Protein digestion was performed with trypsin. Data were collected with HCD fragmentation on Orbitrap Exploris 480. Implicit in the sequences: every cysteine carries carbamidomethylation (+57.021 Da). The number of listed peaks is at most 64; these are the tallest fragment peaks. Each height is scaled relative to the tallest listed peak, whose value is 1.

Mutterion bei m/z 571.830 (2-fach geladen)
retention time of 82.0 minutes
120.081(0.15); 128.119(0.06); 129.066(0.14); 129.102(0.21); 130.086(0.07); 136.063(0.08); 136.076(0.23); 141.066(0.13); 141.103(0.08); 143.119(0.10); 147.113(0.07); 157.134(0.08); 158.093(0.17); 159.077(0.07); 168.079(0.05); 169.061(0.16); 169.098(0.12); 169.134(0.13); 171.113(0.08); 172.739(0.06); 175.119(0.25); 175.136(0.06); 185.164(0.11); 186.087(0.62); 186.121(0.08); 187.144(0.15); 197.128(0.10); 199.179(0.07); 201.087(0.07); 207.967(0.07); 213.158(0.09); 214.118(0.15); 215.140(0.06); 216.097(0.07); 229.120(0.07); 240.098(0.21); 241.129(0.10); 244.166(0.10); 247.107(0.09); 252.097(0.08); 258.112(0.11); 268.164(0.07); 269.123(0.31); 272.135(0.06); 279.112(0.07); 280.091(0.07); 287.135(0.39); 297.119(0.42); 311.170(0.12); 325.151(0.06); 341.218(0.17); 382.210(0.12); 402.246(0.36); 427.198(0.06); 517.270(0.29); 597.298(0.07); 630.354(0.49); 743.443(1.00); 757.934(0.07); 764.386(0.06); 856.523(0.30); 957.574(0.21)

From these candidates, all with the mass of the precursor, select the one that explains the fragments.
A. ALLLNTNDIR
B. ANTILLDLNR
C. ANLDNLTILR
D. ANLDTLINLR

The peptide is ANTILLDLNR (B).

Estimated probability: 0.99
Annotation: 743.44 -> y6, 186.09 -> b2, 630.35 -> y5, 287.14 -> b3, 402.25 -> y3, 269.12 -> b3-H2O, 856.52 -> y7, 517.27 -> y4, 175.12 -> y1, 957.57 -> y8, 158.09 -> a2, 169.06 -> b2-NH3, 187.14 -> internal-TI-CO, 382.21 -> b4-H2O, 197.13 -> internal-TI-H2O, 229.12 -> internal-LD, 216.10 -> internal-NT, 215.14 -> internal-TI, 272.14 -> y2-NH3, 168.08 -> b2-H2O